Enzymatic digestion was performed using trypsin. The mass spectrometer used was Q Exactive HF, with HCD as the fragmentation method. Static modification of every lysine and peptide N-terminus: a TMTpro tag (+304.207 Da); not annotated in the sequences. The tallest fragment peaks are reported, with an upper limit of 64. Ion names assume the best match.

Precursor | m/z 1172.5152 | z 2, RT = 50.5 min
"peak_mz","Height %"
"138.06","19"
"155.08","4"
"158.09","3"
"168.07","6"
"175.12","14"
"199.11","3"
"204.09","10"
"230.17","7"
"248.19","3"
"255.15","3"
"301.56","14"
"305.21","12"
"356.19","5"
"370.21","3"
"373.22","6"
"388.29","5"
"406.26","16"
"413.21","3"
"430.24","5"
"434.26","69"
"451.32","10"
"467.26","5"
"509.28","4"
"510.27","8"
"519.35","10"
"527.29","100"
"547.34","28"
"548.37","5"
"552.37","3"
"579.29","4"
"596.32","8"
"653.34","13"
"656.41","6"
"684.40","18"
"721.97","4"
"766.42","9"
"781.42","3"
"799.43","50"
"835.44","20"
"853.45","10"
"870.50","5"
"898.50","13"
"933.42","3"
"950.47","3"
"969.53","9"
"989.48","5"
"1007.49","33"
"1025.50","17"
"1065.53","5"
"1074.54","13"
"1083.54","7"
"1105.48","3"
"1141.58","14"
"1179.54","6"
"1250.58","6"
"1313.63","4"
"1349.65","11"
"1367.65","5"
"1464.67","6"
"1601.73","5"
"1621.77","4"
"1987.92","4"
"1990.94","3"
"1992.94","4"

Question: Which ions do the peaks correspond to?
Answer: y1 +R at 175.12, y3 +PT at 373.22, y4 +G at 430.24, y5 +P at 527.29, b1 +E at 434.26, b2 +I at 547.34, b3 +H at 684.40, b4 +D at 799.43, b5 +V at 898.50, b6 +A at 969.53, b8 +GD at 1141.58, b10 +GD at 1313.63, y1-17 at 158.09, y3-17 at 356.19, y4-17 at 413.21, y5-18 at 509.28, y5-17 at 510.27, y6-98 at 596.32, y7-98 at 653.34, y8-98 at 766.42, y9-98 at 933.42, b4-18 at 781.42, a1 at 406.26, a2 at 519.35, a3 at 656.41, a5 at 870.50, int. PG at 155.08, int. PT at 199.11, tag ion at 305.21

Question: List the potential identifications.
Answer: EIHDVAGDGDS[Phospho]LGS[Phospho]PGPTR [confident, 99%]

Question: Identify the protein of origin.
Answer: Centrosomal protein of 170 kDa protein B (Cep170b, Q80U49), residues 1328 to 1346.

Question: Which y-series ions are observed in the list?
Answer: y1, y3, y4 and y5.